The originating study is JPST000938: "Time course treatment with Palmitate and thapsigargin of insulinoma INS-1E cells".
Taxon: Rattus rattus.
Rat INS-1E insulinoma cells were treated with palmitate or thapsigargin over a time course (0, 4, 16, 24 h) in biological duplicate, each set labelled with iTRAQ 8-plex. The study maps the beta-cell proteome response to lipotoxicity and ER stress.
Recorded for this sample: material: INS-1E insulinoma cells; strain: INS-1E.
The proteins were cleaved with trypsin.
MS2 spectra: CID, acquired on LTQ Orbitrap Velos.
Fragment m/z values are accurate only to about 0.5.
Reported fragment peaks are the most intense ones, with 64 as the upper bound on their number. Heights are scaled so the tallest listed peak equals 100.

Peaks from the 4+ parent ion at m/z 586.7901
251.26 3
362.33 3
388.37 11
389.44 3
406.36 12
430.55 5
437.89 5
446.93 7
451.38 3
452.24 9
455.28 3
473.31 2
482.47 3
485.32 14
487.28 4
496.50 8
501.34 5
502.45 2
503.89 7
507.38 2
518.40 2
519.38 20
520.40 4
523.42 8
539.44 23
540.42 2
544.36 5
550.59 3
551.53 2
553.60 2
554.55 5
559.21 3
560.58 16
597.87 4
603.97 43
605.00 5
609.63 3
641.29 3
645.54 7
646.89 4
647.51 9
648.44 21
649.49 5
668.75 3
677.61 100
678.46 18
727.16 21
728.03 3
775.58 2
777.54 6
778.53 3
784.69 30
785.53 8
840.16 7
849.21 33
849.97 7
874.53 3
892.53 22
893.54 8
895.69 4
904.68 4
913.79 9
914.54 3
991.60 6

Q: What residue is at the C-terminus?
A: It is arginine (R).

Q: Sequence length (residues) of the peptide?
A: Peptide length = 17 residues.

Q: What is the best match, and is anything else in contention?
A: (itraq8)-TLEEDVM(ox)EAM(ox)GIQETRR (firm)

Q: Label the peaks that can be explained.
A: b1 at 406.36, y11+++ at 452.24, y12+++ at 485.32, b2-H2O at 501.34, y8++ at 503.89, b2 at 519.38, b2 iso1 at 520.40, y9++ at 539.44, y10++ at 603.97, b3 at 648.44, b3 iso1 at 649.49, y11++ at 677.61, y12++ at 727.16, b4 at 777.54, b4 iso1 at 778.53, y13++ at 784.69, y14++ at 849.21, b5-H2O at 874.53, b5 or b13++ at 892.53, y15++ at 913.79, b6 at 991.60

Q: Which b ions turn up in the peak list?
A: b1, b2, b3, b4 and b6.

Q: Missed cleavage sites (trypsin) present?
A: Missed cleavages: 1; C-terminal to R16.

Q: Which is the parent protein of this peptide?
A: Large ribosomal subunit protein uL24m (Mrpl24, Q66H47, Rattus norvegicus), residues 193 to 209.

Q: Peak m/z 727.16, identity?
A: The m/z 727.16 peak is y12++, meaning the last 12 residues (VMEAMGIQETRR), charge 2+.